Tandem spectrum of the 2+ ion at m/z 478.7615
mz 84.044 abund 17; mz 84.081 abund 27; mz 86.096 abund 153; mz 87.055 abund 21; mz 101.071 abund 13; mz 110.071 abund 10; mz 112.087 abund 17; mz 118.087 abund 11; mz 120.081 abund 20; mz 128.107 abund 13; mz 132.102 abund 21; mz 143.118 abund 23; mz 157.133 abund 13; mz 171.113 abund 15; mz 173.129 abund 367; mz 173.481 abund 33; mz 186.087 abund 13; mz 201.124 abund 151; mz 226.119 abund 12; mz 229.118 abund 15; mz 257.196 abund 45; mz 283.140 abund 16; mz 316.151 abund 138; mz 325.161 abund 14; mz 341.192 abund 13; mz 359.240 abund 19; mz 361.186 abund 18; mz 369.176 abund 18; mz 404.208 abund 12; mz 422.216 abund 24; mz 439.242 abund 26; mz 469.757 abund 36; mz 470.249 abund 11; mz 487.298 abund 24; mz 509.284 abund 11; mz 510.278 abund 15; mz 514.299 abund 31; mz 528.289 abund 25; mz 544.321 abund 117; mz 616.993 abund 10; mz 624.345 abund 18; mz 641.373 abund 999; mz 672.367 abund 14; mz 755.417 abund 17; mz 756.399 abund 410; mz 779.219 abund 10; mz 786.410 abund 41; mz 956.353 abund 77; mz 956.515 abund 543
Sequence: SLDPGQRAL, probability 0.99
Bond coverage: 6 of 8; Protein: Zinc finger protein 610 (ZNF610, Q8N9Z0); Residues: 40-48; Species: Homo sapiens; Precursor neutral mass: 955.508 Da; Order taken from the database: S1-L2, R7-A8
Assigned peaks:
84.044	Q-NH3 immonium
86.096	L/I immonium
101.071	Q immonium
112.087	R-NH3 immonium
132.102	y(1)+
173.129	a(2)+
186.087	int GQ
201.124	b(2)+
229.118	int LD
283.140	int PGQ
316.151	b(3)+
359.240	y(3)+
404.208	b(8)-H2O++
439.242	int PGQR
469.757	p-H2O++
470.249	p-NH3++
487.298	y(4)+
510.278	int PGQRA
544.321	y(5)+
624.345	y(6)-NH3+
641.373	y(6)+
756.399	y(7)+
956.515	p+

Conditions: The specimen is from Homo sapiens. No protease digestion was performed before the peptides were measured. MS used: Orbitrap Fusion.